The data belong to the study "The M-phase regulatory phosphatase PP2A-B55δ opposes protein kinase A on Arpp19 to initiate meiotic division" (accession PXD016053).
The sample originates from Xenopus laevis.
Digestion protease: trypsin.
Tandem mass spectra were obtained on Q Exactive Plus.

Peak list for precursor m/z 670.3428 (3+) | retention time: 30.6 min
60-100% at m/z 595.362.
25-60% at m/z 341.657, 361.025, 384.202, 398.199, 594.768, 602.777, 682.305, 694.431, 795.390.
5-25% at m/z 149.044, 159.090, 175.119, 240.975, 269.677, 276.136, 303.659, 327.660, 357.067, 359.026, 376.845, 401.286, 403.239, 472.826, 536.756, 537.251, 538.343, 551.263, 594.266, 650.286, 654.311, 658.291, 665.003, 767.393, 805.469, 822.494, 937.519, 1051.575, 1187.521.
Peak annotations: 175.119 = y1, 401.286 = y3, 538.343 = y4, 269.677 = y4 2+, 595.362 = y5, 694.431 = y6, 822.494 = y7, 937.519 = y8, 1051.575 = y9, 551.263 = b4, 276.136 = b4 2+, 682.305 = b5, 341.657 = b5 2+, 795.390 = b6, 398.199 = b6 2+, 536.756 = b8 2+, 1187.521 = b9, 594.266 = b9 2+, 658.291 = b10 2+, 805.469 = y7-NH3, 403.239 = y7-NH3 2+, 654.311 = a5, 767.393 = a6
Top candidate: HREQMIYNDQVGHLLR
Certainty: almost certain
Modifications: none
Formula: C86H137N29O25S
Precursor mass error: +0.2 ppm
Source protein: Glutathione synthetase (XELAEV_18043940mg, A0A974BXN4)
Residues the ladder does not order: H1-Q4